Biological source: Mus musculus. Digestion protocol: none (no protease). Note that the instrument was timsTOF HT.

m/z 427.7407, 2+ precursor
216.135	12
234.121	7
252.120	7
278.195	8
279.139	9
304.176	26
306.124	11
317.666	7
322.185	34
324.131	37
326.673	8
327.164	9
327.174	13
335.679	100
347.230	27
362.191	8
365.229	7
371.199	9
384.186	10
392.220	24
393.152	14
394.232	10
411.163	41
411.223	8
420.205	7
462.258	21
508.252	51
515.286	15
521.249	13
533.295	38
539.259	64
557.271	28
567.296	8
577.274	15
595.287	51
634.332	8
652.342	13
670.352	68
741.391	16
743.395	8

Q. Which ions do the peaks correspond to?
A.
ion	m/z
y3	347.230
y4	462.258
y5	533.295
y6	670.352
y6²⁺	335.679
y7²⁺	392.220
b3	322.185
b5	508.252
b6	595.287
b7²⁺	362.191
y5-H2O	515.286
y6-H2O	652.342
y6-H2O²⁺	326.673
y6-NH3²⁺	327.164
b3-H2O	304.176
b6-H2O	577.274
int SK	216.135
int HAD	324.131
int HADS	411.163

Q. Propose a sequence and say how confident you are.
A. AIHADSKL - confident, 99%

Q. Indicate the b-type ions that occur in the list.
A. b3, b5, b6 and b7.